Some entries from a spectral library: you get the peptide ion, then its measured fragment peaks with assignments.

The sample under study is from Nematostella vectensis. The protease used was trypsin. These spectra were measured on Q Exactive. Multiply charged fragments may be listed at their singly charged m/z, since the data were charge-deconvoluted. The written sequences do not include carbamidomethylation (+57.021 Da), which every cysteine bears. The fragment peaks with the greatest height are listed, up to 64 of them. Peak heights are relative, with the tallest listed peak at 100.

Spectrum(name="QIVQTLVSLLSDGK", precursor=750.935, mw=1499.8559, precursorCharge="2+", mass_to_charge=[117.102, 120.081, 129.066, 129.102, 130.086, 147.113, 169.134, 196.145, 197.129, 199.107, 201.123, 204.134, 212.103, 214.155, 224.139, 225.123, 226.082, 227.102, 228.134, 230.113, 242.150, 296.196, 298.140, 311.171, 319.160, 323.207, 324.189, 329.182, 341.218, 383.225, 388.182, 406.192, 425.242, 442.265, 451.266, 452.247, 519.277, 535.286, 552.318, 553.298, 614.387, 632.360, 648.373, 671.406, 708.421, 714.391, 719.394, 762.753, 764.464, 818.460, 931.543, 1032.589, 1142.636, 1142.649, 1144.618, 1160.649, 1203.684, 1241.714, 1259.721, 1302.748, 1465.832, 1482.850, 1549.783, 2285.231], i=[5, 15, 16, 31, 6, 6, 9, 26, 37, 9, 5, 27, 7, 92, 24, 8, 5, 15, 24, 6, 52, 9, 16, 7, 13, 15, 19, 8, 23, 9, 4, 40, 6, 4, 7, 5, 25, 19, 5, 10, 10, 16, 11, 15, 5, 5, 60, 4, 6, 54, 38, 39, 19, 5, 7, 37, 8, 4, 55, 11, 18, 100, 4, 15], annotation=["", "", "", "y1-H2O", "y1-NH3", "y1", "", "", "", "", "int. SL", "y2", "int. QT-H2O", "a2", "b2-H2O", "b2-NH3", "", "", "int. VQ", "int. QT", "b2", "", "", "int. VQT-H2O", "y3", "b3-H2O", "b3-NH3", "int. VQT", "b3", "", "y4-H2O", "y4", "", "int. IVQT", "b4-H2O", "b4-NH3", "y5", "", "b5-H2O", "b5-NH3", "", "y6", "", "", "", "", "y7", "", "b7-H2O", "y8", "y9", "y10", "y11-H2O", "", "", "y11", "", "y12-H2O", "y12", "", "", "", "", ""])
How sure: confident

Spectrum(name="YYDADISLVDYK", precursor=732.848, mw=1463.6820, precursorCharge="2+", mass_to_charge=[101.071, 102.055, 110.072, 115.087, 119.049, 120.081, 129.102, 130.086, 131.118, 133.043, 136.076, 143.081, 147.113, 159.092, 175.119, 197.129, 199.180, 200.140, 201.124, 207.112, 229.118, 233.165, 251.102, 261.156, 263.139, 274.122, 279.097, 296.197, 299.139, 302.099, 310.176, 310.209, 327.133, 350.132, 367.195, 411.227, 415.175, 415.223, 425.203, 442.161, 465.162, 484.203, 524.275, 528.302, 615.297, 618.407, 628.230, 637.358, 658.886, 714.359, 724.385, 750.375, 751.388, 837.472, 934.490, 948.518, 952.498, 1023.538, 1059.487, 1120.531, 1138.558, 1188.646, 1190.636, 1301.630], i=[1, 3, 4, 3, 3, 8, 9, 5, 1, 1, 100, 1, 6, 1, 2, 1, 1, 3, 3, 2, 1, 1, 2, 3, 4, 2, 4, 1, 65, 4, 19, 1, 9, 1, 1, 1, 1, 1, 10, 13, 1, 5, 8, 1, 1, 1, 1, 4, 4, 2, 16, 1, 1, 12, 1, 2, 10, 10, 1, 1, 35, 4, 1, 2], annotation=["", "", "", "", "", "", "y1-H2O", "y1-NH3", "", "", "imm. Y", "", "y1", "", "", "", "", "", "int. IS", "", "int. DI", "", "int. YD-CO", "", "", "", "int. YD", "", "a2", "int. DAD", "y2", "", "b2", "int. YDA", "", "", "", "", "y3", "b3", "int. YDAD", "", "y4", "", "", "", "b5", "y5", "", "", "y6", "", "", "y7", "y8-H2O", "", "y8", "y9", "", "", "y10", "", "", "y11"])
How sure: confident